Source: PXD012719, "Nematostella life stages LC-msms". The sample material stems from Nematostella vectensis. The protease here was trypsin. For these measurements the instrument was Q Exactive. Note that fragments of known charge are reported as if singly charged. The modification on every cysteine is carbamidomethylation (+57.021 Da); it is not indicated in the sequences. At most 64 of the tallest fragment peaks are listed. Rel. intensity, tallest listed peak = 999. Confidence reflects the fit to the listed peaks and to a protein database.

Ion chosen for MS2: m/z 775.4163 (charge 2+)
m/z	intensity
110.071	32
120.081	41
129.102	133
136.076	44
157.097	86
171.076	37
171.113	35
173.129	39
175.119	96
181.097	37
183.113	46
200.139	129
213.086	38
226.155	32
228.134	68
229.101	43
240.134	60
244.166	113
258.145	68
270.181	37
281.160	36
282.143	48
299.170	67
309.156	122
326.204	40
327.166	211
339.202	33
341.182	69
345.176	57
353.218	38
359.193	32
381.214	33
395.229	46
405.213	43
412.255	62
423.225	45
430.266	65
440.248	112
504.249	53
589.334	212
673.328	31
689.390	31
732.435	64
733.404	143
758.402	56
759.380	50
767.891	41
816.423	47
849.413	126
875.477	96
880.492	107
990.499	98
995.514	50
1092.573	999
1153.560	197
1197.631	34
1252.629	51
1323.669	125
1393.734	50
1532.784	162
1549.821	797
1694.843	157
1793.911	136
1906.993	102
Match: GVTSLPDYKPTFPK - 99%
Precursor error: -0.5 ppm
Intensity explained: 50%
Cleavages seen: 8 of 13
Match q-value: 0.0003
Protein match: Protein kinase domain-containing protein (NEMVEDRAFT_v1g228964, A7RXS1)
Position in protein: 229-242
Protein's organism: Nematostella vectensis
Observed mass: 1548.818 Da
Labelled peaks:
mz,ion
1092.57,y9
1549.82,precursor
589.33,y5
327.17,b4-H2O
129.10,a2
244.17,y2
440.25,b5-H2O
880.49,y7
157.10,b2
258.15,b3
240.13,b3-H2O
345.18,b4
1393.73,y12
995.51,y8
136.08,Imm-Y
120.08,Imm-F
226.16,y2-H2O